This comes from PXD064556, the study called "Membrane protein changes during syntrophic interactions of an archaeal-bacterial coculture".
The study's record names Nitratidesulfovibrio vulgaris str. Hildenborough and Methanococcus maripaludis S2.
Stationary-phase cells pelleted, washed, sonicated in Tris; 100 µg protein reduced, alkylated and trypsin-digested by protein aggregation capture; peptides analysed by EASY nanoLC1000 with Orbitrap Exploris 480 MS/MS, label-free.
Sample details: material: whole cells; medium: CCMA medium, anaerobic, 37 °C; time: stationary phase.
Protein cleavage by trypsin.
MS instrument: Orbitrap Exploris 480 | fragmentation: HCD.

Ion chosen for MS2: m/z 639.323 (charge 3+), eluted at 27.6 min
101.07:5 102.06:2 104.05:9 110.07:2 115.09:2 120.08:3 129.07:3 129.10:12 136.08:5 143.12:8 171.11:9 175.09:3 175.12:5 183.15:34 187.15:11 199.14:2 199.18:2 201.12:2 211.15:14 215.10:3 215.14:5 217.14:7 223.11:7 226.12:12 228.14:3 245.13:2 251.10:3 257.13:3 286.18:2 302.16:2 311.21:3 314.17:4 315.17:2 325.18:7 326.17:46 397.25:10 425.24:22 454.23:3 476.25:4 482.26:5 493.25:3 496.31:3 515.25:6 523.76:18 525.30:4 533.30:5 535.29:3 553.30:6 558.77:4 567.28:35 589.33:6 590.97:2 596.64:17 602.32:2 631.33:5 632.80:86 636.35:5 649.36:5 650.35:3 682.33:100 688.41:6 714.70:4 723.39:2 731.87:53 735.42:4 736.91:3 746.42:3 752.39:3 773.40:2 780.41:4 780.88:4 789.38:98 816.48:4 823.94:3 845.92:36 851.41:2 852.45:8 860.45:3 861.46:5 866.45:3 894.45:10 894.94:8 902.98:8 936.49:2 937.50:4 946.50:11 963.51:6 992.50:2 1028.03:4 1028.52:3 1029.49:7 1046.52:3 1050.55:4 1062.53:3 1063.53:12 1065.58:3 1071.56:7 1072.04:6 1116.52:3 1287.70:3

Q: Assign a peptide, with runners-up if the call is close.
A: GAPLDVVMSPGAGDRGGFGR - confident

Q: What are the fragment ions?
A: 101.07 -> a2, 104.05 -> imm. M, 120.08 -> imm. F, 129.07 -> b2, 175.12 -> y1, 183.15 -> int(PL-CO), 199.14 -> int(VV), 211.15 -> int(PL), 215.10 -> int(DV), 226.12 -> b3, 314.17 -> int(DVV), 325.18 -> y6²⁺, 326.17 -> int(PLD), 425.24 -> int(PLDV), 454.23 -> b5, 493.25 -> y5, 515.25 -> y11-NH3²⁺, 523.76 -> y11²⁺, 525.30 -> a6, 535.29 -> b6-H2O, 553.30 -> b6, 558.77 -> y12-NH3²⁺, 567.28 -> y12²⁺, 596.64 -> y18³⁺, 632.80 -> y13²⁺, 649.36 -> y6, 682.33 -> y14²⁺, 731.87 -> y15²⁺, 789.38 -> y16²⁺, 845.92 -> y17²⁺, 894.45 -> y18²⁺, 1028.52 -> y11-H2O, 1029.49 -> y11-NH3, 1046.52 -> y11, 1116.52 -> y12-NH3